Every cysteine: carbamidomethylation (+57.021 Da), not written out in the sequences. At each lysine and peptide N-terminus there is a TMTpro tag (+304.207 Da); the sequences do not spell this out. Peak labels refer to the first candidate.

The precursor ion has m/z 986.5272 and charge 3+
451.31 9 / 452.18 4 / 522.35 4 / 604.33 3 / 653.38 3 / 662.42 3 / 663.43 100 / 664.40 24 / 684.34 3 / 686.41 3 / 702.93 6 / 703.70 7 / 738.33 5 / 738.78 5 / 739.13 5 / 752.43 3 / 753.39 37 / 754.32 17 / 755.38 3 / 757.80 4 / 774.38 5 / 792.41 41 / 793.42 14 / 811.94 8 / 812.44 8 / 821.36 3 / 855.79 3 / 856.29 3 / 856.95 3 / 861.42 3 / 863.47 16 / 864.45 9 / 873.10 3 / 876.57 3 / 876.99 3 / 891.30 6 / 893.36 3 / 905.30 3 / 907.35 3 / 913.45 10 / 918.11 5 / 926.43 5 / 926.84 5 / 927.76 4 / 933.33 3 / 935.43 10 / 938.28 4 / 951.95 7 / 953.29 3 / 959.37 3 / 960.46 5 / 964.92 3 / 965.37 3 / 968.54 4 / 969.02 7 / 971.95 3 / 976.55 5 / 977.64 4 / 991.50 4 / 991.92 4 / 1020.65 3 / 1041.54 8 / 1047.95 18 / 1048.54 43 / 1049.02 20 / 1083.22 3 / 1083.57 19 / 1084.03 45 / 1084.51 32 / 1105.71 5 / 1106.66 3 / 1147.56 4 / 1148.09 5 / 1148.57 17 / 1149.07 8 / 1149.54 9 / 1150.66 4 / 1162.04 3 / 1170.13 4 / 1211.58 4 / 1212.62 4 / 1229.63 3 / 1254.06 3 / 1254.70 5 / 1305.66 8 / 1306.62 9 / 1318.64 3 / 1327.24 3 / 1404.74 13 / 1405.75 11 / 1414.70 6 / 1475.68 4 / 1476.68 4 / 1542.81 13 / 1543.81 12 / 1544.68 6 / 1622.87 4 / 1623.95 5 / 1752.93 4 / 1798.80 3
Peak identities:
451.31	y1+
663.43	y3+
792.41	y4+
863.47	y5+
976.55	y6+
1105.71	y7+
753.39	b4+
1020.65	b7+
1305.66	b10+
1404.74	b11+
702.93	b11++
1622.87	b13+
811.94	b13++
991.50	b16++
1048.54	b17++
1084.03	b18++
1148.57	b19++
1254.06	b21++
774.38	y4-H2O+
1318.64	y9-NH3+
664.40	y3+ 13C
754.32	b4+ 13C
793.42	y4+ 13C
864.45	y5+ 13C
1106.66	y7+ 13C
1405.75	b11+ 13C
1623.95	b13+ 13C
Likeliest peptide: SDFVPGLEGVVAFETEIAEPDK (prob. 99%)
Modified residues: only the fixed ones; Matched intensity: 53%; Bond coverage: 11 of 21; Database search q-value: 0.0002; Protein match: Putative citrate synthase 2 (KY5_3574, A0A291QAD6); Protein positions: 2-23; Protein's organism: Streptomyces formicae; Measured neutral mass: 2956.560 Da; Order not fixed by the main ion series: S1-V4, P5-L7, E8-V10, A12-F13, E14-T15, P20-D21

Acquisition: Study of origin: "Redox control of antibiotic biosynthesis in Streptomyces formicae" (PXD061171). The sample originates from Streptomyces formicae. The sample: material: whole-cell biomass; medium: SFM agar; time: 5 days growth. Enzyme used for proteolysis: trypsin. The measurements used Orbitrap Eclipse as the mass spectrometer and CID for fragmentation. Expect fragment mass errors of up to 0.5 m/z.